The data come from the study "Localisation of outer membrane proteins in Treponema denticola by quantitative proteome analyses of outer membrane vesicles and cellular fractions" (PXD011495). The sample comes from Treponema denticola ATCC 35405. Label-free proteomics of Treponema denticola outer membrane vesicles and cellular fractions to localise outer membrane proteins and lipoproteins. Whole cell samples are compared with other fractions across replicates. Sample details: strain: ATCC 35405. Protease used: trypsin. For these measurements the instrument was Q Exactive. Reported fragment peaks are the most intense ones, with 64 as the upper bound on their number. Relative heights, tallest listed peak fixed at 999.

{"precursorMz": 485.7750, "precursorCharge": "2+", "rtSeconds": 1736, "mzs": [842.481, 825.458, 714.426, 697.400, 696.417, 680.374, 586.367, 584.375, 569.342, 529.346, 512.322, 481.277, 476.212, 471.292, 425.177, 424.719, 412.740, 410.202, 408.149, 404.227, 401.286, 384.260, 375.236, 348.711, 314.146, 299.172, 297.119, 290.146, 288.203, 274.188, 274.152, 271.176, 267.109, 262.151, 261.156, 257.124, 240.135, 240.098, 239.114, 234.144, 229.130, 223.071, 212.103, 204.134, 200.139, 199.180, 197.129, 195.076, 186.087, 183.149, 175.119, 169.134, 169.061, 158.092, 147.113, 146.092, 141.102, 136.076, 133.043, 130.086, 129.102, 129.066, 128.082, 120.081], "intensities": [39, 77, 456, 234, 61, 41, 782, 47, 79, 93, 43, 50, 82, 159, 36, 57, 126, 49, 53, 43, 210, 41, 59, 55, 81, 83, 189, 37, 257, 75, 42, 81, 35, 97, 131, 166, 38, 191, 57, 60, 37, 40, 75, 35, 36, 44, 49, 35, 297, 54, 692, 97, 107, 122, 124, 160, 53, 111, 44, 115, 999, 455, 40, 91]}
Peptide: AGQQGQLLR
ID confidence: 99%
Mods: none; Monoisotopic mass: 969.5356 Da; Share of listed intensity explained: 54%; Bond coverage: 7 of 8; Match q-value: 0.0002; From protein: Chaperone protein ClpB (clpB, Q73K92); Protein positions: 524-532; Taxon: Treponema denticola; Precursor neutral mass: 969.535 Da
Annotation:
mz,ion
129.066,b2+
158.092,y1-NH3+
175.119,y1+
186.087,int(GQ)
229.130,a3+
239.114,b3-H2O+
240.098,b3-NH3+
257.124,b3+
271.176,y2-NH3+
288.203,y2+
299.172,int(GQL)
314.146,int(GQQ)
384.260,y3-NH3+
401.286,y3+
425.177,b5-NH3+
512.322,y4-NH3+
529.346,y4+
569.342,y5-NH3+
586.367,y5+
697.400,y6-NH3+
714.426,y6+
825.458,y7-NH3+
842.481,y7+